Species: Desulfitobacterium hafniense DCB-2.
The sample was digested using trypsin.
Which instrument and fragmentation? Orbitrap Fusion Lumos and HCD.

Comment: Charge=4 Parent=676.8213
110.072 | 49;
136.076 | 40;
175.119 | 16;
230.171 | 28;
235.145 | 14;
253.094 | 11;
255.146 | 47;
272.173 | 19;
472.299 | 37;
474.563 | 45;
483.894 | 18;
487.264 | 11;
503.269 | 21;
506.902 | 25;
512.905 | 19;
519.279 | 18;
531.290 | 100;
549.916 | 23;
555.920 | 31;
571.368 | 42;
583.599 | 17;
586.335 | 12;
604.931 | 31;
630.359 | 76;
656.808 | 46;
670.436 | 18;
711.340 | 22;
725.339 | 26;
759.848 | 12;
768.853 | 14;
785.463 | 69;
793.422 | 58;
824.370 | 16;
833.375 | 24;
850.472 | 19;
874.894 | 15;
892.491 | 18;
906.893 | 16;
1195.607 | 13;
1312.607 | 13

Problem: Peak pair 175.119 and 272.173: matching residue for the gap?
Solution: That is a gap of 97.054, so it matches proline (P) (residue mass 97.053).

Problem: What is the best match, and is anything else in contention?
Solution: (+229.16)-IEVVDHDC(+57.02)DHSEM(+15.99)VYVGTTPR - 0.99

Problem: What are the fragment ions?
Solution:
175.119,y1
272.173,y2
531.290,y5
630.359,y6
793.422,y7
892.491,y8
472.299,b2
571.368,b3
670.436,b4
785.463,b5
519.279,b7++
1312.607,b9
656.808,b9++
725.339,b10++
483.894,b10+++
768.853,b11++
512.905,b11+++
833.375,b12++
555.920,b12+++
906.893,b13++
604.931,b13+++
255.146,y2-NH3
759.848,b11-H2O++
824.370,b12-H2O++
253.094,DH internal
110.072,Imm-H
136.076,Imm-Y
230.171,intact tag

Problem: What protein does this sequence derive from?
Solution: Uncharacterized protein (Dhaf_1524, B8FP51), residues 128 to 148.

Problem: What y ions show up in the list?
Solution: y1, y2, y5, y6, y7 and y8.

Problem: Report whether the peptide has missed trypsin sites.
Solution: Zero missed sites.

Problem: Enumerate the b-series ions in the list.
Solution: b2, b3, b4, b5, b7, b9, b10, b11, b12 and b13.